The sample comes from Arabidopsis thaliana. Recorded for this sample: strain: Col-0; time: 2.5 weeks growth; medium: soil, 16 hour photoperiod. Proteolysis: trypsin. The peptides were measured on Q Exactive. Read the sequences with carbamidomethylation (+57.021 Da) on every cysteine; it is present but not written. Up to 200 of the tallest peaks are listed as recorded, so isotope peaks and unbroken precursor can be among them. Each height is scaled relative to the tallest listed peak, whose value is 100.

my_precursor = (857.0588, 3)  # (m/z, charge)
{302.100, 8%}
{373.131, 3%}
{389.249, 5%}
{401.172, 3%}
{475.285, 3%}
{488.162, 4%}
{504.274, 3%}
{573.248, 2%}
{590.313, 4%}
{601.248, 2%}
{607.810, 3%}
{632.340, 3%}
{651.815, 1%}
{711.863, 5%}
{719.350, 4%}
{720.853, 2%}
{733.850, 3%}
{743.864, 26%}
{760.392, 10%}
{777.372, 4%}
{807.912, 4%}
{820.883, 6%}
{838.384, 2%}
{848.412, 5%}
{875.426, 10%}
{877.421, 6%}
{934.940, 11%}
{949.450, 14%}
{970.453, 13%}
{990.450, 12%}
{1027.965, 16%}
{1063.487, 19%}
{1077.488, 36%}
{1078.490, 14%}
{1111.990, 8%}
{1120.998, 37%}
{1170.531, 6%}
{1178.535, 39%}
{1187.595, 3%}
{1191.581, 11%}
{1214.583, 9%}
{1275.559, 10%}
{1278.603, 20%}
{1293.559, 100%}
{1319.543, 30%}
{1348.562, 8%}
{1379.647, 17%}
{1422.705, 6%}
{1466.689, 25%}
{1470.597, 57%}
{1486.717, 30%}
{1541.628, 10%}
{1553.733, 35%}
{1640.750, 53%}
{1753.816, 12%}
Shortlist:
- AASVDADADLSSSTSLETEEDEKAK 0.99
Mods: none | Elemental formula: C103H169N27O49 | Calculated monoisotopic mass: 2568.1562 Da | Mass error: -0.7 ppm | Cleavages seen: 18 of 24 | Source protein: Ferredoxin-thioredoxin reductase subunit A2, chloroplastic (FTRA2, Q8LBP6) | Position in protein: 79-103 | Neutral mass: 2568.155 Da | Cleavage: one end was not made by the enzyme | Order not shown by the fragments: A1-S3, L16-E17, E22-K25
Peak assignments:
| m/z | ion |
|---|---|
| 1640.750 | y15 |
| 1120.998 | y21^2 |
| 1553.733 | y14 |
| 1466.689 | y13 |
| 1278.603 | y11 |
| 1063.487 | y20^2 |
| 1379.647 | y12 |
| 1027.965 | y19^2 |
| 949.450 | y8 |
| 970.453 | y18^2 |
| 1753.816 | y16 |
| 934.940 | y17^2 |
| 1191.581 | y10 |
| 302.100 | internal DAD |
| 1111.990 | y21-H2O^2 |
| 820.883 | y15^2 |
| 1170.531 | y22^2 |
| 877.421 | y16^2 |
| 848.412 | y7 |
| 719.350 | y6 |
| 590.313 | y5 |
| 777.372 | y14^2 |
| 733.850 | y13^2 |
| 475.285 | y4 |